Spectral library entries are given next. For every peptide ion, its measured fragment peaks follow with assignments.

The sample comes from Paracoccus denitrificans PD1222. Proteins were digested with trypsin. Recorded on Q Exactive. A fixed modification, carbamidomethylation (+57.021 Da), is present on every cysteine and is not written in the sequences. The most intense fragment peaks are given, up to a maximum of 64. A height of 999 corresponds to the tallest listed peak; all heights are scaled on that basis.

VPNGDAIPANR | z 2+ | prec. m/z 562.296
84.045|100,84.082|325,86.097|325 [immonium L/I],87.056|269 [immonium N],88.040|71 [immonium D],102.056|297,110.072|693,115.087|78,
124.040|190,129.102|424,130.086|196,136.076|95,141.066|94,147.113|398,155.082|248,156.077|111,
158.093|84 [y1-NH3],169.134|217 [a2],173.092|450,175.120|436 [y1],183.077|274,188.038|117,197.129|75 [b2],205.064|117,
212.103|463,213.088|111,246.156|637,258.109|176,266.161|94,276.101|87,284.172|480,295.140|302,
384.153|98 [internal PNGD],387.098|242,387.136|201,395.204|103,415.091|102,429.710|75,438.161|78,455.192|86 [internal PNGDA],
457.252|999 [y4],501.020|77,512.765|336 [y10^2+],520.744|71,521.244|168,552.245|81,560.281|79,570.337|86 [y5],
573.333|81,583.288|74,637.329|88,641.374|348 [y6],647.317|329,665.332|74,680.349|302,700.340|68,
708.364|237,718.348|426,756.403|95 [y7],793.354|83,813.424|370 [y8],814.417|92,927.468|336 [y9],937.411|76
Confidence: 99%

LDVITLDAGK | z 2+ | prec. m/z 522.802
73.085|32,74.061|18 [immonium T],84.045|20,84.082|53 [immonium K-NH3],86.097|999 [immonium L/I],102.056|24,110.072|78,120.081|133,
129.103|78 [y1-H2O],130.086|24 [y1-NH3],136.076|51,147.113|53 [y1],157.134|39,159.092|69,164.118|27,167.056|19,
170.060|19,173.092|29,175.119|48,183.113|153,185.165|236 [internal VI-CO],186.124|30 [y2-H2O],187.108|47 [y2-NH3],187.144|37 [internal IT-CO],
197.128|22 [internal IT-H2O],201.124|295 [a2],204.134|119 [y2],213.160|84 [internal VI],215.103|39 [internal DV],215.139|67 [internal IT],229.119|589 [b2],253.093|17,
275.171|265 [y3],282.182|40,299.063|20,300.062|25,300.192|56 [a3],301.060|45,302.059|22,314.207|31 [internal VIT],
328.187|238 [b3],330.166|94 [internal TLD],372.189|15 [y4-H2O],383.194|17,390.199|189 [y4],395.266|45,401.204|49 [internal TLDA],411.225|29,
413.277|14,429.236|18 [internal DVIT],440.215|20,443.251|34 [internal ITLD],458.226|19,503.284|115 [y5],531.326|35,542.320|20 [b5],
586.323|21 [y6-H2O],604.331|559 [y6],659.384|28,699.405|26 [y7-H2O],717.415|328 [y7],816.482|208 [y8],845.464|16,931.510|131 [y9]
Confidence: 99%